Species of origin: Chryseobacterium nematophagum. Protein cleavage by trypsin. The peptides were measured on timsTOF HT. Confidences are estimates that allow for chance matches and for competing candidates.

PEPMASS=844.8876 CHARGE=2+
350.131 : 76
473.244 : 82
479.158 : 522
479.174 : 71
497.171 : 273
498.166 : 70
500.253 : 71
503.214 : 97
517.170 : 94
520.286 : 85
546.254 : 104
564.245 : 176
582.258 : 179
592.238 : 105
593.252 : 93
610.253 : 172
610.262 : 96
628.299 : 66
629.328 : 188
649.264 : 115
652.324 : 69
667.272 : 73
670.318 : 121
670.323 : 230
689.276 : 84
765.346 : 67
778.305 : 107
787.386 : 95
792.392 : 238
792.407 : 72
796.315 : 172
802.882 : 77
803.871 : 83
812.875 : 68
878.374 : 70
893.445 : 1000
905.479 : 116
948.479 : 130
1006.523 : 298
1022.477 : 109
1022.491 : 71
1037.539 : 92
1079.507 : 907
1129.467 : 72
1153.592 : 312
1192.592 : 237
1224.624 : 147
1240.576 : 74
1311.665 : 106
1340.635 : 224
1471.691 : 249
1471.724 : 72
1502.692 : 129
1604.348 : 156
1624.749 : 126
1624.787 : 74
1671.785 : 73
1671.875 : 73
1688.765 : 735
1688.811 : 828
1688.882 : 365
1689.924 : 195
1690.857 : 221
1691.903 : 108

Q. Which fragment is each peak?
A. 520.286 y4+ | 893.445 y7+ +PEF | 1022.491 y8+ +E | 1079.507 y9+ +G | 1192.592 y10+ +I | 670.318 y11++ +M(+15.99) | 1502.692 y12+ +Y | 350.131 b3+ +EGY | 497.171 b4+ +M(+15.99) | 610.253 b5+ +I | 667.272 b6+ +G | 796.315 b7+ +E | 479.158 b4-H2O+ | 546.254 b5-CH4SO+ | 592.238 b5-H2O+ | 649.264 b6-H2O+ | 778.305 b7-H2O+ | 582.258 a5+ | 1688.765 prec+ | 503.214 internal EPEF

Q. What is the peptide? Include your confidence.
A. EGYM(+15.99)IGEPEFEIMK [confident]